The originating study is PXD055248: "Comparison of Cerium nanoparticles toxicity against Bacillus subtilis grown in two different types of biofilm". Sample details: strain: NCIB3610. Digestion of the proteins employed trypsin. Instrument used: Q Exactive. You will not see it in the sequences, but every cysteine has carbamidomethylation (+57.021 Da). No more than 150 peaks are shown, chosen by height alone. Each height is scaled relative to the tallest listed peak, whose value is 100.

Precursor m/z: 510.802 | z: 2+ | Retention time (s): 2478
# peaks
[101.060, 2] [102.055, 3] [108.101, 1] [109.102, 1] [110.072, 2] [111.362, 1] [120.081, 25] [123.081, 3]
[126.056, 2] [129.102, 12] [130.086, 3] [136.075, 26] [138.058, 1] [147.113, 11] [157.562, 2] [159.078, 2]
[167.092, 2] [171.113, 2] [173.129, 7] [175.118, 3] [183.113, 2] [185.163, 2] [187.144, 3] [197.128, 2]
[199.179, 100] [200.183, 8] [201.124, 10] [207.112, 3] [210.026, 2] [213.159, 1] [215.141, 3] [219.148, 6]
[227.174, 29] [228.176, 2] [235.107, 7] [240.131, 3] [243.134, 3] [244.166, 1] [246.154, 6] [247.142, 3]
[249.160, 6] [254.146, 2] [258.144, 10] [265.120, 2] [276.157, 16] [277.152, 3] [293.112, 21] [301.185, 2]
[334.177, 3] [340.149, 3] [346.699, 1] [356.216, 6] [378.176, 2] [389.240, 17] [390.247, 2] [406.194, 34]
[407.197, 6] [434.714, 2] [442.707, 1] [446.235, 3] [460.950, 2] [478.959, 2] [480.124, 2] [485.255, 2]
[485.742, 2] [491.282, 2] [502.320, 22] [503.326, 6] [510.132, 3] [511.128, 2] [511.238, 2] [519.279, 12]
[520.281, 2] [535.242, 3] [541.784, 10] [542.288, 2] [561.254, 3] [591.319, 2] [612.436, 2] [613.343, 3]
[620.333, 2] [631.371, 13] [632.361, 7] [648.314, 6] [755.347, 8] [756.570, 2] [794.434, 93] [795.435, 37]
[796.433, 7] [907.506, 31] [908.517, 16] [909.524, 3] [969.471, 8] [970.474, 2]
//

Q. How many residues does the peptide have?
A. 8 amino acid residues.

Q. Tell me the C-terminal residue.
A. Lysine [K].

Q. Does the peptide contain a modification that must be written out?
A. No, nothing to report.

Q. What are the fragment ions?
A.
102.055: imm E
129.102: y1-H2O+
130.086: y1-NH3+
136.075: imm Y
147.113: y1+
199.179: a2+
200.183: a2+ isotope
227.174: b2+
228.176: b2+ isotope
243.134: int(EL)
249.160: int(LY-CO)
258.144: y2-H2O+
265.120: int(YE-CO)
276.157: y2+
277.152: int(LY)
293.112: int(YE)
356.216: int(ELL)
389.240: y3+
390.247: y3+ isotope
406.194: int(LYE)
407.197: int(LYE) isotope
491.282: a4+
502.320: y4+
503.326: y4+ isotope
519.279: b4+
520.281: b4+ isotope
613.343: y5-H2O+
631.371: y5+
632.361: b5+
794.434: y6+
795.435: y6+ isotope
796.433: y6+ 2nd isotope
907.506: y7+
908.517: y7+ isotope
909.524: y7+ 2nd isotope

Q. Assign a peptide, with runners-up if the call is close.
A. ILYELLEK (prob. 99%)

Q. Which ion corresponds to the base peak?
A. m/z 199.179, ion a2+, the first 2 residues (IL), charge 1+, minus CO.